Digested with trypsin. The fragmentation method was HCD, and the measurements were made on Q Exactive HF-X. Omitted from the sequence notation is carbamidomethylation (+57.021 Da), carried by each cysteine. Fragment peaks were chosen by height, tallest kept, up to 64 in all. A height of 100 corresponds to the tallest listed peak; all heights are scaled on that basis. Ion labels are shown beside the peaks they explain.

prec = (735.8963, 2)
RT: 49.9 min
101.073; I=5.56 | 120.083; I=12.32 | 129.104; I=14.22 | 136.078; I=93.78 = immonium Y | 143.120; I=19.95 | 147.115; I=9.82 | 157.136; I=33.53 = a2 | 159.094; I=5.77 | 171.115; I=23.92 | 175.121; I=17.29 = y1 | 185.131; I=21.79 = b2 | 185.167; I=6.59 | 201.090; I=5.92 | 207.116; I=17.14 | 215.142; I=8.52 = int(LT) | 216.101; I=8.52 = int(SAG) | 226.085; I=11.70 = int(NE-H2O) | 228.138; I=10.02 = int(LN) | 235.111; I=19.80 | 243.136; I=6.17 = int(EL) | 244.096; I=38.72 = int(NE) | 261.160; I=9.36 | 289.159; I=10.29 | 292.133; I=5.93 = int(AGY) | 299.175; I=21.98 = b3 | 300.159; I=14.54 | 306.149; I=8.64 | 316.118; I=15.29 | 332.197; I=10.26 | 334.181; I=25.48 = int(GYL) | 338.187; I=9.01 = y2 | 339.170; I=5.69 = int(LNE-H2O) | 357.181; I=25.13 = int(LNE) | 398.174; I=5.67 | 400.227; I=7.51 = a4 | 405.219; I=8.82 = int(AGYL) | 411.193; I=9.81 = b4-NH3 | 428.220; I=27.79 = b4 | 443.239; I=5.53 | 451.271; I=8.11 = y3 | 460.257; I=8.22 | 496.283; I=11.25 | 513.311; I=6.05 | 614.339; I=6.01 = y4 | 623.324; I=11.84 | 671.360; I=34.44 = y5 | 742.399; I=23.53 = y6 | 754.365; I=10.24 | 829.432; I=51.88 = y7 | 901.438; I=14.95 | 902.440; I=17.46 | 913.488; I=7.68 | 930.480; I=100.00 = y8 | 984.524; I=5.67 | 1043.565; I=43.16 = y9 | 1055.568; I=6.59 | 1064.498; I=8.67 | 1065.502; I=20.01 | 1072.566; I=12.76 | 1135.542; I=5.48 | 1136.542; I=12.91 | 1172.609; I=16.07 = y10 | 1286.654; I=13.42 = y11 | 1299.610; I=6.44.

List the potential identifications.
- ALNELTSAGYLYR [99%]
Likely also present: AEDVAAGFQIYASK (2+, m/z 735.38): 147.115: y1 | 201.090: b2 | 316.118: b3 | 913.488: y8 | 984.524: y9 | 1055.568: y10